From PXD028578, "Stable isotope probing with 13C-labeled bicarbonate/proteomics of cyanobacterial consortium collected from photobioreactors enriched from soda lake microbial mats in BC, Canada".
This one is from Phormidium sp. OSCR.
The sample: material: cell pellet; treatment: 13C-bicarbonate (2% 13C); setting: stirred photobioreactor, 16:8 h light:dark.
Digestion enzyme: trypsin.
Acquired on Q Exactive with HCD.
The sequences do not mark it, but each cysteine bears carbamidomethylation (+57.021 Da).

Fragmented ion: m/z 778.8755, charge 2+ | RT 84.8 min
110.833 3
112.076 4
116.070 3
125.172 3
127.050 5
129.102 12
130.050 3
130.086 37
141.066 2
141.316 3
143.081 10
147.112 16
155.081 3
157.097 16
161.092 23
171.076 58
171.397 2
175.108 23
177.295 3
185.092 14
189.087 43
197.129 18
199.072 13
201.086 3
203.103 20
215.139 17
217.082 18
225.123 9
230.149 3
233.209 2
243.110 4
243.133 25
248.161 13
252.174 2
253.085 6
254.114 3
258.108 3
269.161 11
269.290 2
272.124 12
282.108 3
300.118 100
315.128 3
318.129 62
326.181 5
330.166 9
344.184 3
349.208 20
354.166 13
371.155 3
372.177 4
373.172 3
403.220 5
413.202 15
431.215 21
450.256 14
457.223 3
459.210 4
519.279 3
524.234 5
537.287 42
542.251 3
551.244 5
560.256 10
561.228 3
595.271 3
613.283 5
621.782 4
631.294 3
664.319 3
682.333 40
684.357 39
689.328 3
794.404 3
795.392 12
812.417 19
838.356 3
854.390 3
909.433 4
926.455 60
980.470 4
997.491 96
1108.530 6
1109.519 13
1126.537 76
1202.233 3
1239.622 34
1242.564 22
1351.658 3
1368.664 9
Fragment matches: 147.11: y1, 248.16: y2, 349.21: y3, 450.26: y4, 537.29: y5, 684.36: y6, 812.42: y7, 926.46: y8, 997.49: y9, 1126.54: y10, 1239.62: y11, 1368.66: y12, 189.09: b2, 318.13: b3, 431.22: b4, 560.26: b5, 631.29: b6, 129.10: y1-H2O, 130.09: y1-NH3, 230.15: y2-H2O, 519.28: y5-H2O, 794.40: y7-H2O, 795.39: y7-NH3, 909.43: y8-NH3, 980.47: y9-NH3, 1108.53: y10-H2O, 1109.52: y10-NH3, 171.08: b2-H2O, 300.12: b3-H2O, 413.20: b4-H2O, 542.25: b5-H2O, 613.28: b6-H2O, 161.09: a2, 403.22: a4, 175.11: internal TT-CO, 185.09: internal TT-H2O, 199.07: internal SE-H2O, 201.09: internal EA, 203.10: internal TT, 215.14: internal EL-CO, 217.08: internal SE, 225.12: internal EL-H2O, 243.11: internal NQ, 243.13: internal EL, 315.13: internal EAN, 330.17: internal SEL, 354.17: internal ELE-H2O, 372.18: internal ELE, 459.21: internal SELE
Proposed peptide: TSELEANQFSTTTK
Probability: 99%
Lower-ranked matches: n/a
Mods: none | Molecular formula: C65H105N17O27 | Calculated monoisotopic mass: 1555.7366 Da | Precursor mass error: -0.1 ppm | Share of listed intensity explained: 82% | Backbone bonds with an ion: 12 of 13 | From protein: Cyanobacterial porin (Osc7112_5199, K9VPM4) | Order not fixed by the main ion series: T1-S2